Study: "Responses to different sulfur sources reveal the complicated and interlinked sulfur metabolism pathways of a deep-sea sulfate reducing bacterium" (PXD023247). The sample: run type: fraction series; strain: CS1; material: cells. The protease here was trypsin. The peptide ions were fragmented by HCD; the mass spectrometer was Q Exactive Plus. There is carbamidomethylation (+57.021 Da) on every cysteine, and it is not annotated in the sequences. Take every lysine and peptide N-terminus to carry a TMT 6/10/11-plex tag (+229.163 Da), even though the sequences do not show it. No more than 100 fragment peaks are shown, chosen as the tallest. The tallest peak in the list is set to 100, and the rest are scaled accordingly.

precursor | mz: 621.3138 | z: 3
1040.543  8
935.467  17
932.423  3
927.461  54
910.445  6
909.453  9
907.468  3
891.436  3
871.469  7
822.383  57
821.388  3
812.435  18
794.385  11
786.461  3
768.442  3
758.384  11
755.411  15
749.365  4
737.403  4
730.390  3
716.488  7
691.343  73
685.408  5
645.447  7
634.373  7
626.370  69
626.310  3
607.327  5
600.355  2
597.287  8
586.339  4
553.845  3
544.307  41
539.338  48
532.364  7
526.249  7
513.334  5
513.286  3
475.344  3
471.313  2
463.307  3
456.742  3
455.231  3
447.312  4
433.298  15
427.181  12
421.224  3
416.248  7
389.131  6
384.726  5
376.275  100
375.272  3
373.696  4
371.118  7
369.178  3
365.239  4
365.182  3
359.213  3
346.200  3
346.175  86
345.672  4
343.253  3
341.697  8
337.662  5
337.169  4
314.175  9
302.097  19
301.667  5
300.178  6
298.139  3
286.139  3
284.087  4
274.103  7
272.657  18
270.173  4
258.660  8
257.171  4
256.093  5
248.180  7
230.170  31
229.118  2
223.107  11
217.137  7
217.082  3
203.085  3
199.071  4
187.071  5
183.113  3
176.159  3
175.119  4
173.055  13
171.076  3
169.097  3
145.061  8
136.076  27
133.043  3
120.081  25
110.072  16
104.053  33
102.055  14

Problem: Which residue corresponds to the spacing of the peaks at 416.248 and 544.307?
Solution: Spacing 128.059 -> glutamine (Q), residue mass 128.059.

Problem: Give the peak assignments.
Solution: immonium E 102.06 | immonium M 104.05 | immonium Y 136.08 | N[Deamidated]G-CO internal 145.06 | N[Deamidated]G internal 173.06 | GE internal 187.07 | ES-H2O internal 199.07 | ES internal 217.08 | IN[Deamidated] internal 229.12 | whole tag 230.17 | GES-H2O internal 256.09 | y2(2+) 270.17 | GES internal 274.10 | N[Deamidated]GE-H2O internal 284.09 | IN[Deamidated]G internal 286.14 | N[Deamidated]GE internal 302.10 | y1 376.28 | N[Deamidated]GES internal 389.13 | b1 416.25 | y6-H2O(2+) 455.23 | y2 539.34 | b2 544.31 | y3 626.37 | b3 691.34 | y4-H2O 737.40 | y4 755.41 | b4-CH4SO 758.38 | a4 794.39 | y5 812.44 | b4 822.38 | b5-CH4SO 871.47 | a5 907.47 | y6-H2O 909.45 | y6 927.46 | b5 935.47 | y7 1040.54

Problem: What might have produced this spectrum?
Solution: WQM[Oxidation]MIN[Deamidated]GESYK (0.99)

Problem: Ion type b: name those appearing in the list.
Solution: b1, b2, b3, b4 and b5.

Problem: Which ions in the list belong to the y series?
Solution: y1, y2, y3, y4, y5, y6 and y7.

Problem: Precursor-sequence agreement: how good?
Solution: Calculation gives m/z 621.3125, hence an error of +2.1 ppm.

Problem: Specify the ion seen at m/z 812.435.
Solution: For m/z 812.435, the assignment is y5: the last 5 residues (GESYK), charge 1+.